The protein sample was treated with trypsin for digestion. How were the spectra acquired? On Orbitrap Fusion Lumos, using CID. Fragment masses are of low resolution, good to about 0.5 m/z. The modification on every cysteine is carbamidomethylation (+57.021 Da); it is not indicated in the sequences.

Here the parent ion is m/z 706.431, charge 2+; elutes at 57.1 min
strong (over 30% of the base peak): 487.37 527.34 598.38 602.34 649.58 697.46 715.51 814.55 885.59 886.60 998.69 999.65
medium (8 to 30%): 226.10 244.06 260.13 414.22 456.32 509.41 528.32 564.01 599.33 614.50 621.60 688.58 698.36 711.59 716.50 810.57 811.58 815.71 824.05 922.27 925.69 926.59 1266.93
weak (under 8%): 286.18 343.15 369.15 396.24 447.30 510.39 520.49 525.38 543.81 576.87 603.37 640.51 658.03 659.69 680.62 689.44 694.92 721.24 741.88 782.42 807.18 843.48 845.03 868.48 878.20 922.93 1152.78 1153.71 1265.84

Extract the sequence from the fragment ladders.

In neutral form, the 2+ precursor at m/z 706.431 has a mass of 1410.847 Da.

Stepping through the y ions from the C-terminus, beginning from water plus a proton (19.018):
y2 260.13: +241.11 = a mass that would fit K/Q + L/I
y4 487.37: +227.24 = a mass that would fit A + R, or K/Q + V, or L/I + N
y5 602.34: +114.97 = D
y6 715.51: +113.17 = L/I
y7 814.55: +99.04 = V
y8 885.59: +71.04 = A
y9 998.69: +113.10 = L/I
Beyond the last y ion, up to the whole peptide (MH+): 413.16 = residues left unassigned

b ladder, read from the N-terminal end, beginning with a proton (1.007):
b(n) 286.18: +285.17 = a mass that would fit E + R, or V + W
b(n) 414.22: +128.04 = K/Q
b(n) 527.34: +113.12 = L/I
b(n) 598.38: +71.04 = A
b(n) 810.57: +212.19 = a mass that would fit D + P, or L/I + V
b(n) 925.69: +115.12 = D
b(n) 1152.78: +227.09 = a mass that would fit A + R, or K/Q + V, or L/I + N
b(n) 1265.84: +113.06 = L/I
From the final b ion to the full peptide (MH+, water subtracted): 128.00 = K/Q

Reading, N- to C-terminus: [285.17](K/Q)LAVLD[227.09]L(K/Q) (unresolved stretches are given as masses). Each L may be isoleucine.

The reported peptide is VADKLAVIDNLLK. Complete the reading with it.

The gap of 285.17 is VAD, calculated 285.132.
The gap of 227.09 is NL, calculated 227.127.
Whole peptide: calculated 1410.845 Da, measured 1410.847.

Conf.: near certain, 99%
Fragment matches:
260.13: y2
286.18: b3
396.24: b4-H2O
414.22: b4
487.37: y4
509.41: b5-H2O
527.34: b5
528.32: b5 M+1
564.01: y10++
576.87: b11++
598.38: b6
599.33: b6 M+1
602.34: y5
603.37: y5 M+1
621.60: y11++
715.51: y6
716.50: y6 M+1
810.57: b8
811.58: b8 M+1
814.55: y7
815.71: y7 M+1
868.48: y8-NH3
885.59: y8
886.60: y8 M+1
925.69: b9
926.59: b9 M+1
998.69: y9
999.65: y9 M+1
1152.78: b11
1265.84: b12